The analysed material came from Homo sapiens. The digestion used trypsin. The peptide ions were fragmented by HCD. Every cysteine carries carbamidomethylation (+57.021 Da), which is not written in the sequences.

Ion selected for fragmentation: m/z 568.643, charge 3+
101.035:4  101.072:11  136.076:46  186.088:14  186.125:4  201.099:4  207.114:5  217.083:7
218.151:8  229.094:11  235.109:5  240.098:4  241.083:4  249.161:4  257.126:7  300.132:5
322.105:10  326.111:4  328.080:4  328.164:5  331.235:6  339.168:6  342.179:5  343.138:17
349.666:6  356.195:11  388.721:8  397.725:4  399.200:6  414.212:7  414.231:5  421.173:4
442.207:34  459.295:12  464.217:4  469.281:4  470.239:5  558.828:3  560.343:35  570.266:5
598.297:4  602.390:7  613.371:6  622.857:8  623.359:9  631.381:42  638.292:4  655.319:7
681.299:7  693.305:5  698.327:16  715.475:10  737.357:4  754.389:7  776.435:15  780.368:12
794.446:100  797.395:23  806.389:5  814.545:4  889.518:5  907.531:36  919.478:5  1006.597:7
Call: [+43.0058]-GQNVQQVIYATGALAK
ID confidence: firm, 99%
Alternative assignments: none in contention
Elemental formula: C74H122N22O24
Monoisotopic mass: 1702.9002 Da
Share of listed intensity explained: 79%
Bond coverage: 13 of 15
Protein match: Myosin-7 (MYH7, P12883)
Location: 414-429
Residues whose order the peaks leave open: G12-A13, A15-K16
Marked peaks:
101.035:4 [b1]  101.072:11 [Imm-Q]  136.076:46 [Imm-Y]  186.088:14 [none]  186.125:4 [none]  201.099:4 [a2]  207.114:5 [int(YA-CO)]  217.083:7 [none]
218.151:8 [y2]  229.094:11 [b2]  235.109:5 [int(YA)]  240.098:4 [none]  241.083:4 [none]  249.161:4 [none]  257.126:7 [int(QQ)]  300.132:5 [none]
322.105:10 [none]  326.111:4 [b3-NH3]  328.080:4 [none]  328.164:5 [none]  331.235:6 [y3]  339.168:6 [none]  342.179:5 [int(QNV)]  343.138:17 [b3]
349.666:6 [none]  356.195:11 [int(VQQ)]  388.721:8 [y8-H2O++]  397.725:4 [y8++]  399.200:6 [none]  414.212:7 [a4]  414.231:5 [none]  421.173:4 [none]
442.207:34 [b4]  459.295:12 [y5]  464.217:4 [none]  469.281:4 [int(QQVI)]  470.239:5 [int(QNVQ)]  558.828:3 [y11-H2O++]  560.343:35 [y6]  570.266:5 [b5]
598.297:4 [none]  602.390:7 [none]  613.371:6 [y7-H2O]  622.857:8 [y12-H2O++]  623.359:9 [y12-H2O++ isotope]  631.381:42 [y7]  638.292:4 [none]  655.319:7 [none]
681.299:7 [b6-NH3]  693.305:5 [none]  698.327:16 [b6]  715.475:10 [none]  737.357:4 [none]  754.389:7 [none]  776.435:15 [y8-H2O]  780.368:12 [b7-NH3]
794.446:100 [y8]  797.395:23 [b7]  806.389:5 [none]  814.545:4 [none]  889.518:5 [y9-H2O]  907.531:36 [y9]  919.478:5 [none]  1006.597:7 [y10]